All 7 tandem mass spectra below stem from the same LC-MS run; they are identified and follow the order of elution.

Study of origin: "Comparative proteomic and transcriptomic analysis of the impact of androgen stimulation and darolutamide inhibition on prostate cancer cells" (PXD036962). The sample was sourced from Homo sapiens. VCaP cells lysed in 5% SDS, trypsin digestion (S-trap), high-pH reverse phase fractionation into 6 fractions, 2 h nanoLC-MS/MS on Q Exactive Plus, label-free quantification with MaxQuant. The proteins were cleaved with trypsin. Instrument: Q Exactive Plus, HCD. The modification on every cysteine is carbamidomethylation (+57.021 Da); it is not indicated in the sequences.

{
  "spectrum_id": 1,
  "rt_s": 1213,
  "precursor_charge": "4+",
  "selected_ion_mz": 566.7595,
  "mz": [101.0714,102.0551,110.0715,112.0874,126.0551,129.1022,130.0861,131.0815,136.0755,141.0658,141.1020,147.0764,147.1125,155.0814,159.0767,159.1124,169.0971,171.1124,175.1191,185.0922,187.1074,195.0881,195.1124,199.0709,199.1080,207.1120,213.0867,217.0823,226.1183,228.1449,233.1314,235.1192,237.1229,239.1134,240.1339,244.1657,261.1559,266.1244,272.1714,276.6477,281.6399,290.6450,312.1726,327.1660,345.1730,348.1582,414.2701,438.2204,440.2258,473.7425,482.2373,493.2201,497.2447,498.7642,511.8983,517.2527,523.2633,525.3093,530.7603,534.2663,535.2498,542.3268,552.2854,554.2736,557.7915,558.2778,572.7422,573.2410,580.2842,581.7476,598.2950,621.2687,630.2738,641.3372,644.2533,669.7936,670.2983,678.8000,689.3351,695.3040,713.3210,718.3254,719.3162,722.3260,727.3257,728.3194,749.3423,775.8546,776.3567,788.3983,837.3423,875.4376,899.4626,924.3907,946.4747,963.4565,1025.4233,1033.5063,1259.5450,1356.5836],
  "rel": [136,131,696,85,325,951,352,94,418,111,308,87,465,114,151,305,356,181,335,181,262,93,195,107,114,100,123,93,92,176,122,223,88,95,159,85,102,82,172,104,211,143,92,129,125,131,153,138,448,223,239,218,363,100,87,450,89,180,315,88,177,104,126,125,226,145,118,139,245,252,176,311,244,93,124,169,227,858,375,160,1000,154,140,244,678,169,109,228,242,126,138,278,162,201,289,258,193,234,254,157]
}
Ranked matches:
* RAPDGTDPPPPHTSDTQACSR via the M+1 peak [99%]
Modified residues: only the fixed ones
Molecular formula: C91H143N31O35S
Calculated mass: 2262.0084 Da
Bond coverage: 16 of 20
Fragment ions: immonium Q 101.0714 | immonium H 110.0715 | immonium R-NH3 112.0874 | y1 175.1191 | b2 228.1449 | b6-H2O++ 290.6450 | b7-H2O++ 348.1582 | b4 440.2258 | y4 493.2201 | b5 497.2447 | y10-H2O++ 572.7422 | y10-NH3++ 573.2410 | b6-H2O 580.2842 | y10++ 581.7476 | b6 598.2950 | y5 621.2687 | y11++ 630.2738 | y12-H2O++ 669.7936 | y12-NH3++ 670.2983 | y12++ 678.8000 | b7-H2O 695.3040 | b7 713.3210 | y13-H2O++ 718.3254 | y6 722.3260 | y13++ 727.3257 | y14++ 775.8546 | y14++ M+1 776.3567 | y7 837.3423 | y8 924.3907 | y9 1025.4233 | y11 1259.5450 | y12 1356.5836

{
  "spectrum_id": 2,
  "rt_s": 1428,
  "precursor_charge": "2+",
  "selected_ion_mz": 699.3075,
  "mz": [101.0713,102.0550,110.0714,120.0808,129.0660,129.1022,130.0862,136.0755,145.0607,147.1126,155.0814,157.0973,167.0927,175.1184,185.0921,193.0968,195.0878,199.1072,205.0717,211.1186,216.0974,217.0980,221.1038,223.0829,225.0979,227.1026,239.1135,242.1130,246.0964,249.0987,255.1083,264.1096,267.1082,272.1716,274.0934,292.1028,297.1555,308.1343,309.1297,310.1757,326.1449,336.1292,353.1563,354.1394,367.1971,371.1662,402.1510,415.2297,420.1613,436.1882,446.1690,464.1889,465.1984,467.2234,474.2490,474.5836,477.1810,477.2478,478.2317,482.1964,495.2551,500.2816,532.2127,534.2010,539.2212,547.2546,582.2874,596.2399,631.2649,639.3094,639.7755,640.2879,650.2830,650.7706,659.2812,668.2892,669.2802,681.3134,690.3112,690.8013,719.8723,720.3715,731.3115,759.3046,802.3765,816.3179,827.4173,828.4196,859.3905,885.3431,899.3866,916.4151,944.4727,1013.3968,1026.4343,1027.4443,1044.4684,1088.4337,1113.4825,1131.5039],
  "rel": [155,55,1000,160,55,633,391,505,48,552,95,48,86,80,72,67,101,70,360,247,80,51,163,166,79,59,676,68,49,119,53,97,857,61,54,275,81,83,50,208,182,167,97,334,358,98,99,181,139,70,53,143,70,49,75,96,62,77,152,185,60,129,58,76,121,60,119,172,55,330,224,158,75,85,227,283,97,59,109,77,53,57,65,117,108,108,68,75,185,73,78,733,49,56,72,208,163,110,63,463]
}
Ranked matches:
* [Formyl]-THSQGGYGSQGYK [85%]
* something unlisted [15%]
Modified residues: formylation on the N-terminus
Molecular formula: C59H84N18O22
Calculated mass: 1396.6008 Da
Bond coverage: 11 of 12
Fragment ions: immonium Q 101.0713 | a1 102.0550 | immonium H 110.0714 | y1-H2O 129.1022 | y1-NH3 130.0862 | immonium Y 136.0755 | internal GS 145.0607 | y1 147.1126 | internal SQ 216.0974 | internal HS 225.0979 | a2 239.1135 | b2-H2O 249.0987 | b2 267.1082 | y2 310.1757 | a3 326.1449 | b3-H2O 336.1292 | internal HSQ 353.1563 | b3 354.1394 | y3 367.1971 | b4-H2O 464.1889 | y4-H2O 477.2478 | y4-NH3 478.2317 | b4 482.1964 | y4 495.2551 | b5 539.2212 | y5 582.2874 | b6 596.2399 | y6 639.3094 | parent-NH3++ 690.8013 | a7 731.3115 | b7 759.3046 | y7 802.3765 | b8 816.3179 | y8 859.3905 | b9-H2O 885.3431 | y9-NH3 899.3866 | y9 916.4151 | b10-H2O 1013.3968 | y10-NH3 1027.4443 | y10 1044.4684 | b11 1088.4337 | y11-H2O 1113.4825 | y11 1131.5039

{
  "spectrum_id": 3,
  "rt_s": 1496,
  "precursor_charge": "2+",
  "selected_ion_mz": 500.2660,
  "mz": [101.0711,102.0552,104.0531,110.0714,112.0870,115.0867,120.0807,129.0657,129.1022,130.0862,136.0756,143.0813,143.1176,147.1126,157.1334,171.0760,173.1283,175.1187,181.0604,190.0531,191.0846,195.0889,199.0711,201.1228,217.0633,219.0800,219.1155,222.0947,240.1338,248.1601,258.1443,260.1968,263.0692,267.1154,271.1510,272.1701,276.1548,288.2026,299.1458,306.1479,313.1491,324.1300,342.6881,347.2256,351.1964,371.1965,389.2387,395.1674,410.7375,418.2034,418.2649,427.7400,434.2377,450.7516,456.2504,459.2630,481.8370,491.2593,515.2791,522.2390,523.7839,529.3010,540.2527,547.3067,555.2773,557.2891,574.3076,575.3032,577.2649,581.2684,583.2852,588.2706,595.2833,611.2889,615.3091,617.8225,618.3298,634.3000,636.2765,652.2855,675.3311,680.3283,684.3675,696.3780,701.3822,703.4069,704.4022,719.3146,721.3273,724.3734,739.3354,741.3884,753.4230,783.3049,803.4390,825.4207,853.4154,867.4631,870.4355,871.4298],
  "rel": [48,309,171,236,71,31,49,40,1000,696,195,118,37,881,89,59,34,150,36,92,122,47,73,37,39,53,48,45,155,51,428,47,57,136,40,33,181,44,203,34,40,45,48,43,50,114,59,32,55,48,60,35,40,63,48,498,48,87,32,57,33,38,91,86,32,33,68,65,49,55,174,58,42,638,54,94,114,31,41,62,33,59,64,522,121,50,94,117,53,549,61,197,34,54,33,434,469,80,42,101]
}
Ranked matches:
* [Formyl]-NRPGSALEK [85%]
* something unlisted [15%]
Modified residues: formylation on the N-terminus
Molecular formula: C41H70N14O15
Calculated mass: 998.5145 Da
Bond coverage: 6 of 8
Fragment ions: immonium E 102.0552 | immonium R-NH3 112.0870 | y1-H2O 129.1022 | y1-NH3 130.0862 | y1 147.1126 | y2-H2O 258.1443 | a2 271.1510 | y2 276.1548 | b2 299.1458 | b6++ 306.1479 | internal PGSA 313.1491 | y7++ 351.1964 | y3 389.2387 | b8-H2O++ 418.2034 | parent-H2O++ 491.2593 | b5-H2O 522.2390 | y5-H2O 529.3010 | b5 540.2527 | y5 547.3067 | internal PGSALE 555.2773 | b6 611.2889 | a7 696.3780 | y7 701.3822 | b7 724.3734 | a8 825.4207 | b8 853.4154

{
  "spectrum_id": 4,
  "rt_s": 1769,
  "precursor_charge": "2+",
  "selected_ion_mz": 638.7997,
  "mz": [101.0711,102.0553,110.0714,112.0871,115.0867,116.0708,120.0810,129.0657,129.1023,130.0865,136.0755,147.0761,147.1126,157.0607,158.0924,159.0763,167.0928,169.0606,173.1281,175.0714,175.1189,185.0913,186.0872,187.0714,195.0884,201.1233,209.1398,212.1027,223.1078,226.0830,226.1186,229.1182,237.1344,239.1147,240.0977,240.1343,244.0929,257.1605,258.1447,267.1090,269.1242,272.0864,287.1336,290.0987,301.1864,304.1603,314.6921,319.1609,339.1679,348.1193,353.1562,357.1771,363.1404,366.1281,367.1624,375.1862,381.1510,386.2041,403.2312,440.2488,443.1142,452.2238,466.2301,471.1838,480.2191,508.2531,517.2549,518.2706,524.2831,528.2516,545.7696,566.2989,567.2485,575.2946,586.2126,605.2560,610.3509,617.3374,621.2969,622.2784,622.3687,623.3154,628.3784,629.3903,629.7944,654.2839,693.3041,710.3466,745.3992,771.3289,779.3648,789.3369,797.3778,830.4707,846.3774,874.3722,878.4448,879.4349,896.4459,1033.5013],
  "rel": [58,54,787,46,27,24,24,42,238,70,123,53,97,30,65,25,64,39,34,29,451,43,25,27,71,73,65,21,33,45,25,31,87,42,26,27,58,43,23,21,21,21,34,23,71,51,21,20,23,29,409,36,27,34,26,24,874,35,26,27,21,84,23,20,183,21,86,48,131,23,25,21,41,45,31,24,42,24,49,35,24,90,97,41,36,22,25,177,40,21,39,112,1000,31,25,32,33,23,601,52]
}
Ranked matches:
* [Formyl]-GTGHVSSGYVER [85%]
* something unlisted [15%]
Modified residues: formylation on the N-terminus
Molecular formula: C53H81N17O20
Calculated mass: 1275.5844 Da
Bond coverage: 10 of 11
Fragment ions: immonium E 102.0553 | immonium H 110.0714 | immonium R-NH3 112.0871 | immonium Y 136.0755 | internal SS-CO 147.0761 | internal SS-H2O 157.0607 | y1-NH3 158.0924 | a2 159.0763 | internal GH-CO 167.0928 | b2-H2O 169.0606 | internal SS 175.0714 | y1 175.1189 | b2 187.0714 | internal GH 195.0884 | internal VE-CO 201.1233 | internal HV-CO 209.1398 | b3-H2O 226.0830 | internal VE 229.1182 | internal HV 237.1344 | b3 244.0929 | y2-NH3 287.1336 | y2 304.1603 | a4 353.1562 | b4-H2O 363.1404 | b4 381.1510 | y3-NH3 386.2041 | y3 403.2312 | a5 452.2238 | b5 480.2191 | y9-H2O++ 508.2531 | y9++ 517.2549 | y10++ 545.7696 | y4 566.2989 | b6 567.2485 | y5 623.3154 | parent-H2O++ 629.7944 | b7 654.2839 | y6 710.3466 | y7-H2O 779.3648 | y7 797.3778 | a9 846.3774 | b9 874.3722 | y8-H2O 878.4448 | y8 896.4459 | y9 1033.5013

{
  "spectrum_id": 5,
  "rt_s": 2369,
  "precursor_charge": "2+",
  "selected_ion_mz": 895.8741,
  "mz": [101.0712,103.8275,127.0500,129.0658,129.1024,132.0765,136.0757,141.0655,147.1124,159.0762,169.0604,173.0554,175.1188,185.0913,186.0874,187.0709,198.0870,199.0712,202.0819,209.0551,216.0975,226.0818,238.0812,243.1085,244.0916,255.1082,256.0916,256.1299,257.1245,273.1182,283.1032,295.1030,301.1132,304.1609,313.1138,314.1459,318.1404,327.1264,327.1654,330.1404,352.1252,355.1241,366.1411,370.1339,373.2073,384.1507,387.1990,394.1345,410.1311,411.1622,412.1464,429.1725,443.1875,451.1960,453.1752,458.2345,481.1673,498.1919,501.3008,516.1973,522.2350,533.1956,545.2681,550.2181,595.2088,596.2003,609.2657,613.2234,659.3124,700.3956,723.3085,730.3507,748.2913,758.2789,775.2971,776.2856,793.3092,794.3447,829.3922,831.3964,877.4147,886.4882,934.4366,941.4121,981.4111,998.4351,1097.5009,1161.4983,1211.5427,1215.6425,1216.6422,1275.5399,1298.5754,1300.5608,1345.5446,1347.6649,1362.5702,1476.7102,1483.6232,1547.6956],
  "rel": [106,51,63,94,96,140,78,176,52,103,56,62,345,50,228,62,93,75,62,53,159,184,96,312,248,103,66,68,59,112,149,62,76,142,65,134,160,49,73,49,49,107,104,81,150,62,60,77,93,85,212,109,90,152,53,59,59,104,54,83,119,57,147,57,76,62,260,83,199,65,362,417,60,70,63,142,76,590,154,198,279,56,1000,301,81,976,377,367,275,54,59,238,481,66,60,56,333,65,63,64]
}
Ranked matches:
* GN[Deamidated]AGQSNYGFANSAM[Oxidation]ER [98%]
Modified residues: deamidation on N2 and oxidation on M15
Molecular formula: C72H107N23O29S
Calculated mass: 1789.7326 Da
Bond coverage: 15 of 16
Fragment ions: immonium Q 101.0712 | internal AG 129.0658 | immonium Y 136.0757 | internal SA-H2O 141.0655 | internal SA 159.0762 | b2 173.0554 | y1 175.1188 | internal GQ 186.0874 | internal N[Deamidated]A 187.0709 | internal SN 202.0819 | a3 216.0975 | b3-H2O 226.0818 | b3 244.0916 | internal AGQ 257.1245 | a4 273.1182 | b4-H2O 283.1032 | b4 301.1132 | y2 304.1609 | internal QSN 330.1404 | y3-CH4SO 387.1990 | b5-H2O 411.1622 | b5-NH3 412.1464 | b5 429.1725 | y3 451.1960 | y4-CH4SO 458.2345 | b6-H2O 498.1919 | y4 522.2350 | y5-CH4SO 545.2681 | y5 609.2657 | b7-NH3 613.2234 | y6-CH4SO 659.3124 | y6 723.3085 | y7-CH4SO 730.3507 | b8-H2O 775.2971 | b8-NH3 776.2856 | b8 793.3092 | y7 794.3447 | y8-CH4SO 877.4147 | y9-CH4SO 934.4366 | y8 941.4121 | y9-NH3 981.4111 | y9 998.4351 | y10-CH4SO 1097.5009 | y10 1161.4983 | y11-CH4SO 1211.5427 | y11 1275.5399 | y12-CH4SO 1298.5754 | y12-NH3 1345.5446 | y12 1362.5702

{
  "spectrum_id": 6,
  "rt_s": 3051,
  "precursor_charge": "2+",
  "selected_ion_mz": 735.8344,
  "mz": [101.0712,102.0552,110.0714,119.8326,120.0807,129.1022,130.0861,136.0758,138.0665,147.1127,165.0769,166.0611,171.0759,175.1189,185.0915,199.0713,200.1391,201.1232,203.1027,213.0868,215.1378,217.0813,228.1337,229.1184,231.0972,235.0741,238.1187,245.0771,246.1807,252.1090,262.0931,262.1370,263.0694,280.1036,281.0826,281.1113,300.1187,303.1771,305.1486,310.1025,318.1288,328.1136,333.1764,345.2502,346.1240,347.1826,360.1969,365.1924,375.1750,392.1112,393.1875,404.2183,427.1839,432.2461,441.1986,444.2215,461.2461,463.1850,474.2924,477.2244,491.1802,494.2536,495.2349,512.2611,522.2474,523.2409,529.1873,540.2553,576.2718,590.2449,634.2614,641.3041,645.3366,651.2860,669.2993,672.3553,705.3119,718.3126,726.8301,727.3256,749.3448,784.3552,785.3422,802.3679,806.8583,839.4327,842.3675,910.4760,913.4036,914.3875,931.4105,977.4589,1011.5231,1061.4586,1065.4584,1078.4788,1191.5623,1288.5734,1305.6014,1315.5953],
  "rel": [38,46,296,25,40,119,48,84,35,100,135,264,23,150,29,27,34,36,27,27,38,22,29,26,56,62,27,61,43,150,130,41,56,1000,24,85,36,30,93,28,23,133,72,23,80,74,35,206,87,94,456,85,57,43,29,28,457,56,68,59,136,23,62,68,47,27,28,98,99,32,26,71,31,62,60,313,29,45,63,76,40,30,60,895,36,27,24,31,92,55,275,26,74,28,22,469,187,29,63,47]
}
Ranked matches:
* [Formyl]-HNLFEPEDTGQR [90%]
Modified residues: formylation on the N-terminus
Molecular formula: C62H91N19O23
Calculated mass: 1469.6535 Da
Bond coverage: 11 of 11
Fragment ions: immonium Q 101.0712 | immonium E 102.0552 | immonium H 110.0714 | immonium F 120.0807 | a1 138.0665 | b1 166.0611 | y1 175.1189 | internal DT-H2O 199.0713 | internal NL-CO 200.1391 | internal DT 217.0813 | internal NL 228.1337 | internal ED 245.0771 | a2 252.1090 | b2-H2O 262.0931 | b2 280.1036 | y2 303.1771 | internal EDT-H2O 328.1136 | internal EDT 346.1240 | y3 360.1969 | a3 365.1924 | b3-H2O 375.1750 | b3 393.1875 | y4-NH3 444.2215 | y4 461.2461 | a4 512.2611 | b4-H2O 522.2474 | b4 540.2553 | y5 576.2718 | a5 641.3041 | b5-H2O 651.2860 | b5 669.2993 | y6 705.3119 | parent-H2O++ 726.8301 | parent-NH3++ 727.3256 | y7-H2O 784.3552 | y7-NH3 785.3422 | y7 802.3679 | y8-H2O 913.4036 | y8-NH3 914.3875 | y8 931.4105 | y9-NH3 1061.4586 | y9 1078.4788 | y10 1191.5623 | y11-NH3 1288.5734 | y11 1305.6014

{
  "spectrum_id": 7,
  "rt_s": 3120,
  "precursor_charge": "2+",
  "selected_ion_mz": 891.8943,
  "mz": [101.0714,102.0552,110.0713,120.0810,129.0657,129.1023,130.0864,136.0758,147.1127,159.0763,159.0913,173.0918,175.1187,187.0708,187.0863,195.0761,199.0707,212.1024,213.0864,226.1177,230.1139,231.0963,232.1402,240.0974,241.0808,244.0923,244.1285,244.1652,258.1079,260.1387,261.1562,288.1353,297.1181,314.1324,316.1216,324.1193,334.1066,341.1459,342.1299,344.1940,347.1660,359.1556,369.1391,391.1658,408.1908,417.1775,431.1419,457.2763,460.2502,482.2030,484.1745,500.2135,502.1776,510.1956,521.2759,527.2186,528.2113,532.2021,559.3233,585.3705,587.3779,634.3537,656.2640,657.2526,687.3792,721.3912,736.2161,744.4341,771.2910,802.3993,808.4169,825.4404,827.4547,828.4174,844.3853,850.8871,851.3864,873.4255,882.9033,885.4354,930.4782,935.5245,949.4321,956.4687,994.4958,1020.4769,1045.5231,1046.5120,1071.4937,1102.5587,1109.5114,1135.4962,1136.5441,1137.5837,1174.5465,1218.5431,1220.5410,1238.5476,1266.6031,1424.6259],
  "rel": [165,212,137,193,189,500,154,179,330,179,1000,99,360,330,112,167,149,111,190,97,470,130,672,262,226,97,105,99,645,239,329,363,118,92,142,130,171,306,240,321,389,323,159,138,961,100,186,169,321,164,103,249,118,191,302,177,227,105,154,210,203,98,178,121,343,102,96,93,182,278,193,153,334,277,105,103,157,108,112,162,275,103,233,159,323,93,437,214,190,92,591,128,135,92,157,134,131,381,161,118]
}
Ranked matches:
* QETWEN[Deamidated]GESSLIM[Oxidation]NK [99%]
Modified residues: deamidation on N6 and oxidation on M13
Molecular formula: C74H115N19O30S
Calculated mass: 1781.7778 Da
Bond coverage: 12 of 14
Fragment ions: a1 101.0714 | immonium E 102.0552 | y1-H2O 129.1023 | y1-NH3 130.0864 | y1 147.1127 | immonium W 159.0913 | a2 230.1139 | b2-H2O 240.0974 | b2-NH3 241.0808 | y2-NH3 244.1285 | b2 258.1079 | y2 261.1562 | b3-H2O 341.1459 | b3-NH3 342.1299 | y3-CH4SO 344.1940 | b3 359.1556 | y3-NH3 391.1658 | y3 408.1908 | internal ETW 417.1775 | internal EN[Deamidated]GE 431.1419 | y4-CH4SO 457.2763 | y4 521.2759 | b4-H2O 527.2186 | b4-NH3 528.2113 | internal TWEN[Deamidated] 532.2021 | y5 634.3537 | b5-H2O 656.2640 | b5-NH3 657.2526 | y6 721.3912 | b6-H2O 771.2910 | y7 808.4169 | parent-H2O++ 882.9033 | y9 994.4958 | y10 1109.5114 | y11-H2O 1220.5410 | y11 1238.5476 | y12 1424.6259